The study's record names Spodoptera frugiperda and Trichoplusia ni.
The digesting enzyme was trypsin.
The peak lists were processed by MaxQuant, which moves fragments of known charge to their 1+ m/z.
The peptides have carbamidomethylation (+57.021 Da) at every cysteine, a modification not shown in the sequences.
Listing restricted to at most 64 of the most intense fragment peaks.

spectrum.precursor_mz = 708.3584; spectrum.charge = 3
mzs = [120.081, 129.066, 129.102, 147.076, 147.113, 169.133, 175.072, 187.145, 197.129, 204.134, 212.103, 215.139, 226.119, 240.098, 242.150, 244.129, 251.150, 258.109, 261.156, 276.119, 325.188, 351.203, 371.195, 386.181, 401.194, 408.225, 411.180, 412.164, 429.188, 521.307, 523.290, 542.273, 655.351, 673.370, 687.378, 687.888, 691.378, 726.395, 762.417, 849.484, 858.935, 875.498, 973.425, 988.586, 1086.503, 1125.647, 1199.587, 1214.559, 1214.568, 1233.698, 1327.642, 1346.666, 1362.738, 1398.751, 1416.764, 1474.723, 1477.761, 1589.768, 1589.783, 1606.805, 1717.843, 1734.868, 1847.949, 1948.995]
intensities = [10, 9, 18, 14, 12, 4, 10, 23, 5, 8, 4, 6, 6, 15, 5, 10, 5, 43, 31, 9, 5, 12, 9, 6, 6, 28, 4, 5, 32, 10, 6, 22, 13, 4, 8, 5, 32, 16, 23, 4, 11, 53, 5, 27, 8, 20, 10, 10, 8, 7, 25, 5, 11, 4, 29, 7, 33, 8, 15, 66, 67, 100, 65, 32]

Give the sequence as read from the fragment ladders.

In neutral form, the 3+ precursor at m/z 708.3584 has a mass of 2122.053 Da.

y series | from C-terminus | start H2O + H+ (19.018):
y1 147.113: +128.095 = K
y2 261.156: +114.043 = N
y3 408.225: +147.069 = F
y4 521.307: +113.082 = L/I
y 849.484: +328.177 = unidentified residues
y 1233.698: +384.214 = unidentified residues
y 1362.738: +129.040 = E
y 1477.761: +115.023 = D
y 1606.805: +129.044 = E
y 1734.868: +128.063 = Q
y 1847.949: +113.081 = L/I
y 1948.995: +101.046 = T
Taking the last y ion from MH+ leaves 174.07 = a mass that would fit S + S

The b-ion series, read from the N-terminus, with a start of 1.007 (one proton):
b2 175.072: +174.065 = a mass that would fit S + S
b3 276.119: +101.047 = T

Reading, N- to C-terminus: {174.065}TLQEDE{384.214}{328.177}LFNK (unresolved stretches are given as masses). Mass does not tell L from I, so L stands for either.

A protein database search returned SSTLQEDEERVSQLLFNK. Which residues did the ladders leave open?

174.065 = SS (calculated 174.064)
384.214 = ERV (calculated 384.212)
328.177 = SQL (calculated 328.175)
The whole peptide comes to 2122.054 Da, against 2122.053 measured.

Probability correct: 0.99
Marked peaks: y1 at 147.113, y2 at 261.156, y3 at 408.225, y4 at 521.307, y7 at 849.484, y10 at 1233.698, y11 at 1362.738, y12 at 1477.761, y13 at 1606.805, y14 at 1734.868, y15 at 1847.949, y16 at 1948.995, b2 at 175.072, b3 at 276.119, y1-H2O at 129.102, y2-NH3 at 244.129, y13-NH3 at 1589.783, y14-NH3 at 1717.843, y14-H2O++ at 858.935, b3-H2O at 258.109, b4-H2O at 371.195, a2 at 147.076, int TL-CO at 187.145, int TL-H2O at 197.129, int TL at 215.139, int LQ at 242.150, Imm-F at 120.081